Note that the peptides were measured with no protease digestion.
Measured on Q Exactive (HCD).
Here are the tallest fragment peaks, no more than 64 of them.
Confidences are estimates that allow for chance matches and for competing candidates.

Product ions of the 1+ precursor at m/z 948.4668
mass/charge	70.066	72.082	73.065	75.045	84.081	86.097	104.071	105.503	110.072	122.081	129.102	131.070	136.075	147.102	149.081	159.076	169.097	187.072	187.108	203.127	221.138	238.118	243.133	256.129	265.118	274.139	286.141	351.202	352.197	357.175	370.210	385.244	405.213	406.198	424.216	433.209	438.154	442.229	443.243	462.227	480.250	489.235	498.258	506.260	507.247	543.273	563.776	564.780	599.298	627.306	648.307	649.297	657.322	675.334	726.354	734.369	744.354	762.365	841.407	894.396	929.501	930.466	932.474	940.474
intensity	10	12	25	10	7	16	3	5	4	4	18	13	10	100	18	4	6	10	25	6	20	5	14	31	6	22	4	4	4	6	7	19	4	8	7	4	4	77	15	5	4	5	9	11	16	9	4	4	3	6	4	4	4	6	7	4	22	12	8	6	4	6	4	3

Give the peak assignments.
- 187.108: y2 +PA
- 274.139: y3 +S
- 442.229: y5 +PA
- 543.273: y6 +T
- 243.133: b2 +IE
- 406.198: b3 +Y
- 507.247: b4 +T
- 675.334: b6 +PA
- 762.365: b7 +S
- 169.097: y2-H2O
- 256.129: y3-H2O
- 424.216: y5-H2O
- 489.235: b4-H2O
- 657.322: b6-H2O
- 744.354: b7-H2O
- 841.407: b8-H2O
- 734.369: a7
- 357.175: int TPAS
- 433.209: int YTPA
- 70.066: immonium P
- 86.097: immonium L/I
- 136.075: immonium Y

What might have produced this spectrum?
IEYTPASPA
ID confidence: firm
Close rivals: none found